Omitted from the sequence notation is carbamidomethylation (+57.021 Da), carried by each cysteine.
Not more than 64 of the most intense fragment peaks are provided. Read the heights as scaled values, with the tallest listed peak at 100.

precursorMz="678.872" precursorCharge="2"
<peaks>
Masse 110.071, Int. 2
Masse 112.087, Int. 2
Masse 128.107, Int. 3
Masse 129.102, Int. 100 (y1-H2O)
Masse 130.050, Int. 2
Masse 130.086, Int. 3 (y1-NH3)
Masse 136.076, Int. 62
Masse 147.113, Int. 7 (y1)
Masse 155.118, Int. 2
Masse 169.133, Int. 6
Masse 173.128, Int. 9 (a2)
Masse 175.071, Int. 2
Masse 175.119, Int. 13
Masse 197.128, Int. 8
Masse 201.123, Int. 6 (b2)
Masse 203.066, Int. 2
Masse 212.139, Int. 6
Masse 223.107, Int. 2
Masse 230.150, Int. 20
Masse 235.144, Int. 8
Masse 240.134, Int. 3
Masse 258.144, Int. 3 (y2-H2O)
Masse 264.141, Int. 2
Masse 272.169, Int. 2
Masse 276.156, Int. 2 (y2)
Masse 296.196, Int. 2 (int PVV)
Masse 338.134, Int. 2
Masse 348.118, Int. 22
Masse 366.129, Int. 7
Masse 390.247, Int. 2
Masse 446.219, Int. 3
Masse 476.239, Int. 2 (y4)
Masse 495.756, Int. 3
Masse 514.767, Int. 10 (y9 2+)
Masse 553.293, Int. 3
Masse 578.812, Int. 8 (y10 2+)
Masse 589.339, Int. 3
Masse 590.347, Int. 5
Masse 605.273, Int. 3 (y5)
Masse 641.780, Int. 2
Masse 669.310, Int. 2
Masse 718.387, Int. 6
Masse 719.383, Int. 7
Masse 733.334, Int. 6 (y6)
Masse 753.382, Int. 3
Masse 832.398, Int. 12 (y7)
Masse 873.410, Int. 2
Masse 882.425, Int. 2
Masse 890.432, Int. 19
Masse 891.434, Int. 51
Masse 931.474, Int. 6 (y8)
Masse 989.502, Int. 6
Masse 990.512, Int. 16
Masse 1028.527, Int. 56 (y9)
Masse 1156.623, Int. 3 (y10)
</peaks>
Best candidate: VTKPVVQEAEEK (0.99)
PTMs: none
Calculated monoisotopic mass: 1355.7296 Da
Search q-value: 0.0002
Protein: Endonuclease/exonuclease/phosphatase domain-containing protein (DPMN_046475, A0A9D4D6V4)
Taxon: Dreissena polymorpha

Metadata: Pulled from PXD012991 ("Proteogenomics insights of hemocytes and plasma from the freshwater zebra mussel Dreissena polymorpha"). Organism(s): Dreissena polymorpha. Proteolysis: trypsin. Spectra from Q Exactive.